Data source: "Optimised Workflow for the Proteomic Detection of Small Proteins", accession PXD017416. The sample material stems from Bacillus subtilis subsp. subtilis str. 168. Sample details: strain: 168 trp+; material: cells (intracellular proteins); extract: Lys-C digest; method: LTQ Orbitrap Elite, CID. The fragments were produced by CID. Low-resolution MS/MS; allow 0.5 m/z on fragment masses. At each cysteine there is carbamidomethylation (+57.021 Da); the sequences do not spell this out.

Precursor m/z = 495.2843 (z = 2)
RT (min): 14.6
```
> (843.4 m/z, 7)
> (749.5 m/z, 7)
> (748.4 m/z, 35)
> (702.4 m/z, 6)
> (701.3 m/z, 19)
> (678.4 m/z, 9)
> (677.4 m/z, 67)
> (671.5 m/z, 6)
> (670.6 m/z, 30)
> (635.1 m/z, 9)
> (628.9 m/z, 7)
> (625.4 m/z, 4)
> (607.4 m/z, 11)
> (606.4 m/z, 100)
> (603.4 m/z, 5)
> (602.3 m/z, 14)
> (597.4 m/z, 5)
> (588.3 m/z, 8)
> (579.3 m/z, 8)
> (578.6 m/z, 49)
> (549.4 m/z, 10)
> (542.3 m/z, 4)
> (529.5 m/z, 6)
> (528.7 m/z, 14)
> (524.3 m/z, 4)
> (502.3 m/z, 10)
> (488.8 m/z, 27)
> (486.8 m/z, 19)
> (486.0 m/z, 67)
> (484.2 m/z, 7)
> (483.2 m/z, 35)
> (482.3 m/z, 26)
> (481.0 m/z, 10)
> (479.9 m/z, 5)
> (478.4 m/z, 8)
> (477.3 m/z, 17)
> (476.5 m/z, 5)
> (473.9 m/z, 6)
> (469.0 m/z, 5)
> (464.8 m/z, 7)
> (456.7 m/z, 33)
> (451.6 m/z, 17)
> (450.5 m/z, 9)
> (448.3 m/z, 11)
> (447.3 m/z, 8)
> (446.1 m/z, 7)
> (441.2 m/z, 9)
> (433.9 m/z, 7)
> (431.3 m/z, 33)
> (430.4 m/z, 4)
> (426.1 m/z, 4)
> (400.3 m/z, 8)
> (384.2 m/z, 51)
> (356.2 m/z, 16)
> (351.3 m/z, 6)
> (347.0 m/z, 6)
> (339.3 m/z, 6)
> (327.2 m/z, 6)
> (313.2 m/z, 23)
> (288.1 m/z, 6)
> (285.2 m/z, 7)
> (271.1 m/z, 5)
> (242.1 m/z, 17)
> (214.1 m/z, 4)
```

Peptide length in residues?
Peptide length = 11 residues.

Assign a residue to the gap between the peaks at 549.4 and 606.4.
Observed difference: 57.0. Matching residue: glycine (G). Residue mass: 57.0.

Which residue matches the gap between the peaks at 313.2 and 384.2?
A gap of 71.0 fits alanine (A), residue mass 71.0.

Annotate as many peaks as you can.
ion	m/z
a3	214.1
b3	242.1
a4	285.2
b4	313.2
y7²⁺	339.3
a5	356.2
b5	384.2
y9²⁺	431.3
b6	441.2
y4	448.3
p-H2O²⁺	486.0
b7-H2O	524.3
b7	542.3
y5	549.4
y6-H2O	588.3
y6	606.4
y6 M+1	607.4
b8-H2O	625.4
y7	677.4
y7 M+1	678.4
y8	748.4
y8 M+1	749.5

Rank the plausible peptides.
GALAAGTTTVK (0.99)

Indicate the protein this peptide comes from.
3-phosphoshikimate 1-carboxyvinyltransferase (aroA, P20691), residues 29 to 39.

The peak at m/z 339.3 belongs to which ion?
Identity of m/z 339.3: y7²⁺ - the last 7 residues (AGTTTVK), charge 2+.